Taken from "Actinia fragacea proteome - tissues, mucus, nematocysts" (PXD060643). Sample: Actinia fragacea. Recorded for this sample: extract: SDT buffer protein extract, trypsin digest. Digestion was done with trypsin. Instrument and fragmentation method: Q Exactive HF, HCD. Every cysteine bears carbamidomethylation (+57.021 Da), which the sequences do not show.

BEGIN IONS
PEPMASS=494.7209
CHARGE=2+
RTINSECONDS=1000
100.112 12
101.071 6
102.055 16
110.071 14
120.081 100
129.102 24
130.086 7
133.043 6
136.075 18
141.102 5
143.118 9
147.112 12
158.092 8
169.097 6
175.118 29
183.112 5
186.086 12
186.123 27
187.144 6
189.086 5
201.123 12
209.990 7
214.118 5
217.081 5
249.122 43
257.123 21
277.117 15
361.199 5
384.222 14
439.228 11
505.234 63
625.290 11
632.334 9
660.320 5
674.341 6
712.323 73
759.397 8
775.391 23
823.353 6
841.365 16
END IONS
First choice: FESGEYTR 99%
Mods: none
Precursor error: -2.6 ppm
Matched intensity: 52%
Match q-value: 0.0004
Peak labels:
- 102.055: immonium E
- 120.081: immonium F
- 136.075: immonium Y
- 158.092: y1-17
- 175.118: y1
- 189.086: int. ES-28
- 217.081: int. ES
- 249.122: a2
- 277.117: b2
- 439.228: y3
- 625.290: y5
- 712.323: y6
- 823.353: y7-18
- 841.365: y7